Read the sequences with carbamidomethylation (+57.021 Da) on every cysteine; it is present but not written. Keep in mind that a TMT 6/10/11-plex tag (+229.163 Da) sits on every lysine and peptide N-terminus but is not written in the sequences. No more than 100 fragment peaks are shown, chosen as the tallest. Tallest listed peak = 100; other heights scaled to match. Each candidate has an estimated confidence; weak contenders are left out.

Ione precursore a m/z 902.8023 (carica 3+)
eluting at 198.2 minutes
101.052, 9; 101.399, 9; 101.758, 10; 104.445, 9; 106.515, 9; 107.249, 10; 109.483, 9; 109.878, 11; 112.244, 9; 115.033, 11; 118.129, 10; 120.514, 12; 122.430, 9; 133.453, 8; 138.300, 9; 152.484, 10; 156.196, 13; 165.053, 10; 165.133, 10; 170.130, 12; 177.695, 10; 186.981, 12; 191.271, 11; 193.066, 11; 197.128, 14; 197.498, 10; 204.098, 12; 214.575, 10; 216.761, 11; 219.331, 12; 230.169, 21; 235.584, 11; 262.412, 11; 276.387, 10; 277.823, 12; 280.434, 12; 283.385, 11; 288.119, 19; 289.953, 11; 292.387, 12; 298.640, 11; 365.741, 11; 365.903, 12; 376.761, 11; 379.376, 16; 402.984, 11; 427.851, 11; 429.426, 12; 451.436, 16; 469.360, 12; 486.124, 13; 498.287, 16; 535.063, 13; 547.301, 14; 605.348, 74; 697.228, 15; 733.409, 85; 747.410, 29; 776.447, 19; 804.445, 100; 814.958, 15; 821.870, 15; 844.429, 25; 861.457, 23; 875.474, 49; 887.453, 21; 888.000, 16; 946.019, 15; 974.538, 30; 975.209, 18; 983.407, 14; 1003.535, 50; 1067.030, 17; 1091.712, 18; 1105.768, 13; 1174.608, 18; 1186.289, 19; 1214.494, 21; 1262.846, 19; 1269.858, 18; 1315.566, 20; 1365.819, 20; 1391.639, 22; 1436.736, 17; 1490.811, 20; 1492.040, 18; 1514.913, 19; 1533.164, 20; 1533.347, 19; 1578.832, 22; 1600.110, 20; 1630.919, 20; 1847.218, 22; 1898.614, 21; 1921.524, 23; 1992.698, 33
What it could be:
1. IFDAGAAQLGTEEAEINSILCVR, probability 90%
PTMs: only the fixed ones | Bonds covered: 10 of 22 | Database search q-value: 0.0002 | Taxon: Mytilus galloprovincialis | Residues the ladder does not order: I1-D3, A4-G5, L9-E13, A14-E15, S18-I19, L20-R23
Interpreted peaks:
230.17: tag ion
288.12: int GTE
547.30: y4
605.35: b3
733.41: b5
747.41: y6
776.45: a6
804.45: b6
844.43: y7-NH3
861.46: y7
875.47: b7
974.54: y8
1003.54: b8
1174.61: y10

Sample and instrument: Sample origin: Mytilus galloprovincialis. The sample: material: oocytes; multiplexed conditions: seawater control, DMSO 1.5 M, ethylene glycol 1.5 M, each cryoprotectant with flash freezing or monitored slow freezing; fraction: 5. Proteins were digested with trypsin. Spectrometer: LTQ Orbitrap Elite.